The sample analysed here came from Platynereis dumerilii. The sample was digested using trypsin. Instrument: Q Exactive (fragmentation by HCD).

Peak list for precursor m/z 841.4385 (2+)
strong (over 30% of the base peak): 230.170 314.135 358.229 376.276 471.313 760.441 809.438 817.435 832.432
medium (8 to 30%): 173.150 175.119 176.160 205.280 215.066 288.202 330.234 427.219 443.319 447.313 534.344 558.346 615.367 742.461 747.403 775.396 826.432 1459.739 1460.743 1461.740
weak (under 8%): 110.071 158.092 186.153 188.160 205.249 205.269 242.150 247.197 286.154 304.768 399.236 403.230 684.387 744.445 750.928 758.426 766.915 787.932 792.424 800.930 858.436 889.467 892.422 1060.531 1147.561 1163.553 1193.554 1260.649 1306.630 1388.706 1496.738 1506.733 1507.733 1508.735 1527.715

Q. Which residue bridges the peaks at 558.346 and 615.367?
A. Observed 57.021, residue mass 57.021, matched to glycine (G).

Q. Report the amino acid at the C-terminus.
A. The residue is lysine (K).

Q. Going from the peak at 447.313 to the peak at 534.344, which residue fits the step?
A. Gap 87.031: serine (S), residue mass 87.032.

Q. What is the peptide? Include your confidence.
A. [TMT6plex]-QLSGC[Carbamidomethyl]M[Oxidation]PESAK[TMT6plex]
Conf.: confident

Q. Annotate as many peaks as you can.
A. 230.170 -> tag ion | 314.135 -> int PES | 330.234 -> a1 | 358.229 -> b1 | 376.276 -> y1 | 443.319 -> a2 | 447.313 -> y2 | 471.313 -> b2 | 534.344 -> y3 | 558.346 -> b3 | 615.367 -> b4 | 747.403 -> a5 | 760.441 -> y5 | 775.396 -> b5 | 809.438 -> precursor-CH4SO 2+ | 832.432 -> precursor-H2O 2+ | 858.436 -> b6-CH4SO | 889.467 -> y6-H2O | 1060.531 -> y8-CH4SO | 1147.561 -> y9-CH4SO | 1193.554 -> y9-H2O | 1260.649 -> y10-CH4SO | 1306.630 -> y10-H2O